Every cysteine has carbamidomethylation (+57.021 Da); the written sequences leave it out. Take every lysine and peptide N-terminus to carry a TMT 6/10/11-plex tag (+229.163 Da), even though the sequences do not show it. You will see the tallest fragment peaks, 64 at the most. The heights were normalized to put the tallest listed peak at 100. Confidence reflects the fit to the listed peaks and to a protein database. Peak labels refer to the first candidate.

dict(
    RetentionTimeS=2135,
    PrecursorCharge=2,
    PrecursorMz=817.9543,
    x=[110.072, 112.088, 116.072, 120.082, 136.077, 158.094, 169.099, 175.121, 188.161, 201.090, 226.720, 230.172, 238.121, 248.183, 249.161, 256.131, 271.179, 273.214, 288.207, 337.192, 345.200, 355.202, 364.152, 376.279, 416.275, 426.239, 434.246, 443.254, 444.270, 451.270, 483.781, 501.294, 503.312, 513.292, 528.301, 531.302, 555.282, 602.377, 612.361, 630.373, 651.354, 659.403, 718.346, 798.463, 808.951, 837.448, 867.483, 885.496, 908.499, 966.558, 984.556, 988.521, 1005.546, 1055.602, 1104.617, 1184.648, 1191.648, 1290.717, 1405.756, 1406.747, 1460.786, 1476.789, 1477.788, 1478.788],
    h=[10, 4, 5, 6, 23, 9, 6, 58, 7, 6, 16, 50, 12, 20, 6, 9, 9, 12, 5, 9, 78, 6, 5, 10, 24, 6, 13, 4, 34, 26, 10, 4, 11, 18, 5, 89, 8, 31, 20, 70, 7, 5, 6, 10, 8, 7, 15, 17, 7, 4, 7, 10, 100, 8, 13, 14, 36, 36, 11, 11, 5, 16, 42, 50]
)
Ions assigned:
- 1005.546: y9
- 531.302: b3
- 345.200: b1
- 630.373: b4
- 175.121: y1
- 230.172: intact tag
- 1290.717: y12
- 1191.648: y11
- 444.270: b2
- 602.377: a4
- 451.270: y3
- 416.275: a2
- 136.077: imm(Y)
- 612.361: b4-18
- 513.292: b3-18
- 885.496: b7
- 867.483: b7-18
- 1184.648: b10
- 434.246: y3-17
- 1104.617: y10
- 238.121: internal-PAS-18
- 503.312: a3
- 988.521: y9-17
- 798.463: b6
- 271.179: y2-17
- 158.094: y1-17
- 256.131: internal-PAS
- 555.282: internal-PASVAE
- 1055.602: b9
- 808.951: prec-18^2+
- 837.448: y7
- 908.499: y8
- 651.354: y5
- 201.090: internal-AE
- 426.239: internal-PASVA
- 169.099: internal-PA
- 355.202: internal-SVPA
- 364.152: internal-AEY
- 1460.786: b12
- 288.207: y2
- 112.088: imm(R-17)
- 966.558: b8-18
Call: DVSVPASVAEYLR
Conf.: good
Chemical formula: C70[13C]4H120N17[15N]O23; Theoretical neutral mass: 1633.8878 Da; Error: +3.8 ppm; Matched intensity: 77%; Bond coverage: 12 of 12; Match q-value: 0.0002; Measured neutral mass: 1633.894 Da

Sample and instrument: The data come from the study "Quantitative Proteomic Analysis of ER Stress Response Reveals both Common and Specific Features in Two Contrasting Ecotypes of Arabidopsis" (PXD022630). Biological source: Arabidopsis thaliana. Conditions of this sample: material: whole seedlings. The protease used was trypsin. Mass spectrometer: Q Exactive. Fragmentation method: HCD.